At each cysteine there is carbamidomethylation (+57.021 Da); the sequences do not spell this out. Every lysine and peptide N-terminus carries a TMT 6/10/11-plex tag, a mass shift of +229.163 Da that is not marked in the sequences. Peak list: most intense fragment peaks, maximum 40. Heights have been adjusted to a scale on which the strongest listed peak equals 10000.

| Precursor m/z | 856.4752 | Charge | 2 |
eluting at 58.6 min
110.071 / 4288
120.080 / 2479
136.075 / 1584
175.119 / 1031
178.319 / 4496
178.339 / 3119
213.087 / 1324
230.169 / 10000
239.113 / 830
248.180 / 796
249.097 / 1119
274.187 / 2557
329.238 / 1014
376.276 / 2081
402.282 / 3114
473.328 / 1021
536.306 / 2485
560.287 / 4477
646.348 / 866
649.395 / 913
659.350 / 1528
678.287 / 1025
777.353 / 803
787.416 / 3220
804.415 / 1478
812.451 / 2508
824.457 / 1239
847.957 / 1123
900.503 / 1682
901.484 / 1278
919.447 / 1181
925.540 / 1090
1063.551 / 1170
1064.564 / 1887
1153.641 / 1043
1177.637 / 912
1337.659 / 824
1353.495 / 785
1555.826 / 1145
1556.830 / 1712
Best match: GGTDVQIYICK, 0.99
Formula: C70[13C]8H128N16[15N]2O22S
From protein: Pre-mRNA-processing factor 19 (PRPF19, Q9UMS4)
Residues: 453-463
Observed mass: 1710.936 Da
Peptide ends: one end was not made by the enzyme
Fragment annotation:
136.075: immonium Y
230.169: whole tag
376.276: y1
536.306: y2
560.287: b4
649.395: y3
659.350: b5
787.416: b6
812.451: y4
847.957: precursor-NH3 2+
900.503: b7
925.540: y5
1063.551: b8

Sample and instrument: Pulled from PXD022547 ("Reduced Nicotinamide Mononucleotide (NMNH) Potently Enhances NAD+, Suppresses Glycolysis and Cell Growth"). Sample species: Homo sapiens. Enzyme: trypsin. The spectra come from Orbitrap Fusion Lumos, and fragmentation was by HCD.